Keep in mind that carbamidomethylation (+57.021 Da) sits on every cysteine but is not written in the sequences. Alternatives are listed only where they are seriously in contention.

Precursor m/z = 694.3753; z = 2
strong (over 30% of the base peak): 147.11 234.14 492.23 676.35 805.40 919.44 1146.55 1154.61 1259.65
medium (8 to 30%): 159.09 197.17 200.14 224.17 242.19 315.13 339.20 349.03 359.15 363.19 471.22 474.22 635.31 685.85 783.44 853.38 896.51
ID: KININEAIEESK (0.99)
Modifications: none | Formula: C59H102N16O22 | Backbone bonds with an ion: 10 of 11 | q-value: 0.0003 | Measured neutral mass: 1386.736 Da
Peak assignments:
y10	1146.55
y2	234.14
y4	492.23
y8	919.44
y1	147.11
y11	1259.65
y6	676.35
y7	805.40
b10	1154.61
y3	363.19
b8	896.51
int NINE	471.22
int NEA	315.13
b2-H2O	224.17
y4-H2O	474.22
b3-NH3	339.20
b2	242.19
precursor-NH3²⁺	685.85
b7	783.44

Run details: Recorded for this sample: organism: Plasmodium falciparum. Protease: trypsin. Peptides were fragmented with HCD.